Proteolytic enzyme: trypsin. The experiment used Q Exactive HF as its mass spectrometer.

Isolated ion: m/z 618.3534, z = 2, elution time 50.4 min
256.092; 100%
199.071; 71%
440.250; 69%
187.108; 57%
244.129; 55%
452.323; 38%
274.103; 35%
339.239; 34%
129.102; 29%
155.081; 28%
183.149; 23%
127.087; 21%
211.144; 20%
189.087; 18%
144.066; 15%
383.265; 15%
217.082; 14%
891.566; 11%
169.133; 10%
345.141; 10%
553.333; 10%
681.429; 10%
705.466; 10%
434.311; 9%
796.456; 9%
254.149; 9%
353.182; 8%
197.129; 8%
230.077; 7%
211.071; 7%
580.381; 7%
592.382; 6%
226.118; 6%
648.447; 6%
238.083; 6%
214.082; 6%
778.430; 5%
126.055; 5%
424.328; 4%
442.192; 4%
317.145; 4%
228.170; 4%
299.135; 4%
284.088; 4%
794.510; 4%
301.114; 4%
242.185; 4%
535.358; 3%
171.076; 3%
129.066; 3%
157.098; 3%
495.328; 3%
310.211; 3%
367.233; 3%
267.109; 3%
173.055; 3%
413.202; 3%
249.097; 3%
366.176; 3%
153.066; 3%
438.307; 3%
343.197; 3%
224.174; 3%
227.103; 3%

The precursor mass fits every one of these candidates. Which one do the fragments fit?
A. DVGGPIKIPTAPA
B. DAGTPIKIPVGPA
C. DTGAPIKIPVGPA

C fits best.

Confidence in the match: 99%
Fragment matches:
187.108  y2
244.129  y3
343.197  y4
440.250  y5
553.333  y6
681.429  y7
794.510  y8
891.566  y9
217.082  b2
274.103  b3
345.141  b4
442.192  b5
796.456  b8
226.118  y3-H2O
199.071  b2-H2O
256.092  b3-H2O
189.087  a2
317.145  a4
127.087  int. GP-CO
129.066  int. GA
129.102  int. VG-CO
155.081  int. GP
157.098  int. VG
169.133  int. PV-CO
183.149  int. PI-CO
197.129  int. PV
211.144  int. PI
242.185  int. IK
254.149  int. PVG
310.211  int. IPV
339.239  int. PIK
367.233  int. IPVG
438.307  int. KIPV
452.323  int. PIKI
648.447  int. PIKIPV